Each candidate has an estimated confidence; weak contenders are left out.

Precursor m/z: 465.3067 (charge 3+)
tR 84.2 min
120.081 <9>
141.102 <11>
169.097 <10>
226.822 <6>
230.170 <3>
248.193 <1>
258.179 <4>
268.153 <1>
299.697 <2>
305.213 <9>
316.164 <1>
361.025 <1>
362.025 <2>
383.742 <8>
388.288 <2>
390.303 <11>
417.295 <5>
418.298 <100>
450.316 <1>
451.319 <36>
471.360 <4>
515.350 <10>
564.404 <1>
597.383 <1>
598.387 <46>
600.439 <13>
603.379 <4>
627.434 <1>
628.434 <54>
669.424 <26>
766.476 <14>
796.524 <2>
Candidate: (+304.21)-LPLPAFK(+304.21)
How sure: near certain
Modified residues: a TMTpro tag on the N-terminus and a TMTpro tag on K7 | Precursor error: -0.5 ppm | Explained intensity: 91% | Backbone bonds with an ion: 6 of 6 | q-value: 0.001 | Source protein: Uncharacterized protein (Bd2229, Q6MKZ7) | Residues the ladder does not order: none
Peaks accounted for: 120.08 [F immonium], 141.10 [internal-PA-CO], 169.10 [internal-PA], 299.70 [y2 2+], 305.21 [tag ion], 316.16 [internal-PAF], 383.74 [y4 2+], 390.30 [a1], 418.30 [b1], 451.32 [y1], 515.35 [b2], 598.39 [y2], 600.44 [a3], 628.43 [b3], 669.42 [y3], 766.48 [y4], 796.52 [b5]

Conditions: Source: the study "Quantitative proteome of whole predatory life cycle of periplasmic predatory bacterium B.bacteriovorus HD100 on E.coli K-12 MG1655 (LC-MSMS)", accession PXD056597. Biological source: Bdellovibrio bacteriovorus HD100. Conditions of this sample: strain: HD100 and K-12 MG1655; material: cell pellet; genotype: wild type; medium: Ca/HEPES buffer. Digestion of the proteins employed trypsin. Instrument = Orbitrap Fusion Lumos.